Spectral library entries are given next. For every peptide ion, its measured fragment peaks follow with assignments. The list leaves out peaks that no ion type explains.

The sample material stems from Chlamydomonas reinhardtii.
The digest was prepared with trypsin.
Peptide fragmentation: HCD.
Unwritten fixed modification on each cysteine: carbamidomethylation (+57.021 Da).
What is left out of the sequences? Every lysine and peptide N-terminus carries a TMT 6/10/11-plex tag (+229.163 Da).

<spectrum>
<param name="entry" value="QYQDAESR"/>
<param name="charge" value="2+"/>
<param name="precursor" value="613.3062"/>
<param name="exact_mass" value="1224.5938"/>
<mz>112.087 136.075 158.092 175.119 230.170 245.124 262.150 330.233 358.228 407.153 462.229 493.299 521.290 604.301 649.350 747.346 764.376 835.416 868.378 936.464 964.453</mz>
<intensity>20 7 34 70 56 27 100 22 47 6 83 6 29 7 16 6 71 24 21 24 28</intensity>
<annotation>"immonium R-NH3" "immonium Y" "y1-NH3" "y1" "cleaved tag" "y2-NH3" "y2" "a1" "b1" "YQD internal" "y4" "a2" "b2" "precursor-H2O++" "b3" "b4-NH3" "b4" "b5" "y7" "a6" "b6"</annotation>
</spectrum>
How sure: 0.99

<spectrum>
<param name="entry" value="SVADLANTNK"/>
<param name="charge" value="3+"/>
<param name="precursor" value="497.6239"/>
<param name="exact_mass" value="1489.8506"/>
<mz>230.169 317.201 376.273 416.268 473.288 487.304 490.316 591.364 602.331 688.375 705.405 715.415 786.453</mz>
<intensity>94 8 26 10 7 12 19 6 100 5 4 20 4</intensity>
<annotation>"cleaved tag" "b1" "y1" "b2" "y2-NH3" "b3" "y2" "y3" "b4" "y4-NH3" "y4" "b5" "b6"</annotation>
</spectrum>
How sure: 0.99